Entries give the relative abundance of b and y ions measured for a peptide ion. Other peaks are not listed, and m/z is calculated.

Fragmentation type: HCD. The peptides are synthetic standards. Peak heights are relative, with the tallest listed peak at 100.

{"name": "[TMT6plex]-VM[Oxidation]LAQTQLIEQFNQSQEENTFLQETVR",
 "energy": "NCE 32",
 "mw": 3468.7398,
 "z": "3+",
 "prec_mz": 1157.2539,
 "mz_array": [175.119,274.187,329.239,375.235,476.274,504.278,589.358,632.336,660.395,745.420,788.454,889.501,892.489,993.536,1017.560,1107.579,1130.644,1236.622,1243.728,1365.664,1372.771,1493.723,1500.829,1580.755],
 "intensity_array": [56,31,12,62,12,81,25,94,56,100,69,38,56,38,88,50,94,44,88,44,38,12,25,31],
 "annotation": ["y1","y2","b1","y3","b2","y4","b3","y5","b4","y6","b5","b6","y7","y8","b7","y9","b8","y10","b9","y11","b10","y12","b11","y13"]}

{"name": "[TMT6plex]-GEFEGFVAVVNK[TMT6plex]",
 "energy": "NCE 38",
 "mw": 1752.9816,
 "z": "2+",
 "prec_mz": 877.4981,
 "mz_array": [287.192,376.276,416.234,490.319,563.303,589.387,688.456,692.345,749.367,759.493,858.561,896.435,995.504,1005.629,1062.651,1066.541,1165.609,1191.693,1264.677,1338.762,1378.720,1467.804],
 "intensity_array": [30,80,100,99,38,84,37,63,56,53,25,90,65,7,22,85,45,7,18,7,6,2],
 "annotation": ["b1","y1","b2","y2","b3","y3","y4","b4","b5","y5","y6","b6","b7","y7","y8","b8","b9","y9","b10","y10","b11","y11"]}

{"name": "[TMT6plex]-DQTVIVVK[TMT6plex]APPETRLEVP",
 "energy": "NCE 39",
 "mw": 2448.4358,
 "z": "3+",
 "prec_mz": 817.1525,
 "mz_array": [116.071,345.197,473.256,574.303,671.429,673.372,706.948,714.414,733.432,782.967,786.456,832.501,868.522,885.524,940.510,984.593,989.101,1037.563,1108.600,1465.858],
 "intensity_array": [19,61,22,42,100,64,74,43,8,6,58,10,14,45,17,17,6,74,30,10],
 "annotation": ["y1","b1","b2","b3","b8^2","b4","b9^2","y6","y11^2","y12^2","b5","y13^2","b12^2","b6","y8","b7","y16^2","y9","y10","y11"]}

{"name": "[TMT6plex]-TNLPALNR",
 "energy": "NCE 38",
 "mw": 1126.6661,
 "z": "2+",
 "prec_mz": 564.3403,
 "mz_array": [175.119,289.162,331.218,342.214,402.246,445.261,473.283,558.345,570.336,655.398,683.420,726.435,797.463,839.519,953.562],
 "intensity_array": [92,9,28,1,6,59,4,100,53,5,12,57,19,16,13],
 "annotation": ["y1","y2","b1","y6^2","y3","b2","y4","b3","y5","b4","y6","b5","y7","b6","b7"]}

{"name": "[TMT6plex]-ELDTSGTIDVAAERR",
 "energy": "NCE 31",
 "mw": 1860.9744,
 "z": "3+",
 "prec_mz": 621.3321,
 "mz_array": [166.114,175.119,266.154,301.672,331.220,351.206,359.213,408.720,460.263,465.262,472.297,515.786,531.300,544.296,587.324,587.812,602.337,638.336,688.371,695.850,701.405,752.392,775.404,816.432,832.425,844.439,929.516,933.473,1046.557,1161.584],
 "intensity_array": [66,23,2,6,11,100,9,6,2,3,4,2,5,3,29,3,10,41,7,3,6,7,6,5,9,11,1,9,1,11],
 "annotation": ["y2^2","y1","y4^2","y5^2","y2","y6^2","b1","y7^2","y3","y8^2","b2","y9^2","y4","y10^2","b3","y11^2","y5","y12^2","b4","y13^2","y6","y14^2","b5","y7","b6","b14^2","y8","b7","b8","b9"]}

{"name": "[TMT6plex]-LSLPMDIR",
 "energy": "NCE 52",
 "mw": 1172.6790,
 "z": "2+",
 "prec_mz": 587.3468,
 "mz_array": [175.119,288.203,343.254,403.230,430.286,543.370,631.323],
 "intensity_array": [82,100,32,1,47,16,2],
 "annotation": ["y1","y2","b1","y3","b2","b3","y5"]}